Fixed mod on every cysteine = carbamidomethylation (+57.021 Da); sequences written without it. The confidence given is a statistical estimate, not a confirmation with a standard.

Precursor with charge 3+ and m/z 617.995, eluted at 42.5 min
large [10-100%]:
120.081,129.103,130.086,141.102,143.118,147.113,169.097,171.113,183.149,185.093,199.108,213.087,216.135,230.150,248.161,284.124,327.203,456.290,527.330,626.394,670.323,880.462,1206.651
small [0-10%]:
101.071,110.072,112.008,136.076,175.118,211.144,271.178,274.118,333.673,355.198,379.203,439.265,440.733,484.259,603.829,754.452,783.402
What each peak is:
mz,ion
120.081,imm(F)
129.103,y1-H2O
130.086,y1-NH3
141.102,int PA-CO
143.118,int IG-CO
147.113,y1
169.097,int PA
171.113,int IG
183.149,int PI-CO
185.093,a2
199.108,int PT
211.144,int PI
213.087,b2
216.135,int SK
230.150,y2-H2O
248.161,y2
284.124,b3
327.203,int KPT
355.198,int PIGS
379.203,y3
440.733,y8++
603.829,y11++
670.323,y6
783.402,y7
880.462,y8
1206.651,y11
Assignment: DPAFSKPTKPIGSFMTK (secure, 99%)
Modifications: none
Theoretical neutral mass: 1850.9601 Da
Explained intensity: 84%
Residues the ladder does not order: D1-P2, F4-K6, P7-K9, G12-F14

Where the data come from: Sample conditions: organism: Treponema pedis; material: cell pellet. The peptides come from proteins digested with trypsin. MS used: Q Exactive.